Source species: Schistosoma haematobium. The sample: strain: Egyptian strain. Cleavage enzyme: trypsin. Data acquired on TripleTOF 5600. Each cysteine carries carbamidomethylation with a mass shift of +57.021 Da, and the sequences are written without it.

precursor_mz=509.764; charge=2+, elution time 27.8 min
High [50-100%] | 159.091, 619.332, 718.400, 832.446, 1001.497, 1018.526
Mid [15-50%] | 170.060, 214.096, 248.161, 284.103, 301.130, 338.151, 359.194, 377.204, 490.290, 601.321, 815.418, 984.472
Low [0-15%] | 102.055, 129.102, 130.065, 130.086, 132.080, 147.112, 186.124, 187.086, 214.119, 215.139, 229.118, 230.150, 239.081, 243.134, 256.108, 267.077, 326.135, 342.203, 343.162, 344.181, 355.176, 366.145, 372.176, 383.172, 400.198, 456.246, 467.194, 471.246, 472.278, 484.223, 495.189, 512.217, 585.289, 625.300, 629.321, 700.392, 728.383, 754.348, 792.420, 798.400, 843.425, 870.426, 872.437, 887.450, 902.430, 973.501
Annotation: imm E at 102.055, y(1)-18 at 129.102, y(1)-17 at 130.086, y(1) at 147.112, imm W at 159.091, internal NV-28 at 186.124, internal NV at 214.119, internal EL-28 at 215.139, internal VE at 229.118, y(2)-18 at 230.150, internal EL at 243.134, y(2) at 248.161, b(2)-17 at 284.103, b(2) at 301.130, internal VEL at 342.203, internal NVE at 343.162, internal LET at 344.181, y(3)-18 at 359.194, internal ELE at 372.176, y(3) at 377.204, b(3)-17 at 383.172, b(3) at 400.198, internal NVEL at 456.246, internal VELE at 471.246, y(4)-18 at 472.278, y(4) at 490.290, b(4)-17 at 512.217, y(5)-18 at 601.321, y(5) at 619.332, b(5)-17 at 625.300, y(6)-18 at 700.392, y(6) at 718.400, b(6)-17 at 754.348, y(7)-17 at 815.418, y(7) at 832.446, parent at 1018.526
Peptide matches:
- WNVELETK (99%)
Chemical formula: C46H71N11O15
Intensity explained: 70%
Backbone bonds with an ion: 7 of 7
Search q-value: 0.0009
From protein: GLIPR1-like protein 1 (MS3_07294, A0A094ZX17)
Neutral mass: 1017.513 Da